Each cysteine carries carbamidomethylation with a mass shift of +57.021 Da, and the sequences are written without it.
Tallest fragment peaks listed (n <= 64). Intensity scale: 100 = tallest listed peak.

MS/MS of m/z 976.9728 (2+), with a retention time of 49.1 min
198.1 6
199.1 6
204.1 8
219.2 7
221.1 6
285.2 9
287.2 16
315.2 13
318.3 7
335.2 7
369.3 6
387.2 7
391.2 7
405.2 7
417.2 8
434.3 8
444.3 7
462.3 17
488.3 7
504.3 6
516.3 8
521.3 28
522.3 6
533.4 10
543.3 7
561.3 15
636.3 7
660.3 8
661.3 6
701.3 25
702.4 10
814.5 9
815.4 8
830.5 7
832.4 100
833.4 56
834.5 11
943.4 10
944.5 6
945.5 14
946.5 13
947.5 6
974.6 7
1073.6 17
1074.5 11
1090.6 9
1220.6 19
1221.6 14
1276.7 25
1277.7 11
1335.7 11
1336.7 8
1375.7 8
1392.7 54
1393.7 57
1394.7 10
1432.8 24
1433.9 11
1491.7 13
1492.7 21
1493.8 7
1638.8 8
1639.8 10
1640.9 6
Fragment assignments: y2 (335.2); y3 (521.3); y4 (636.3); y6 (832.4); y7 (945.5); y8 (1073.6); y9 (1220.6); y10 (1335.7); y11 (1392.7); y12 (1491.7); y13 (1638.8); b4 (315.2); b5 (462.3); b6 (561.3); b14 (1432.8); y2-NH3 (318.3); y3-NH3 (504.3); y6-H2O (814.5); y11-NH3 (1375.7); b3-H2O (198.1); b5-H2O (444.3); b6-H2O (543.3); a4 (287.2); a5 (434.3); a6 (533.4); y3 isotope (522.3); y6 isotope (833.4); y8 isotope (1074.5); y9 isotope (1221.6); y10 isotope (1336.7); y11 isotope (1393.7); b14 isotope (1433.9); y13 isotope (1639.8)
Sequence: ASGVFVGDFQIPVDWCR
Probability: 0.99
Modified residues: only the fixed ones
Matched intensity: 68%
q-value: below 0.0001
Protein match: Uncharacterized protein (Nmar_1201, A9A5U2)
Protein positions: 930-946
Protein's organism: Nitrosopumilus maritimus
Measured neutral mass: 1951.931 Da
Order not fixed by the main ion series: A1-V4, P12-V13, C16-R17

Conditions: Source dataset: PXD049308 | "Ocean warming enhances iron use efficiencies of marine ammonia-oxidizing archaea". Organism of origin: Nitrosopumilus maritimus SCM1. Digestion protease: trypsin. The data come from Orbitrap Fusion. Fragment tolerance: 0.5 m/z.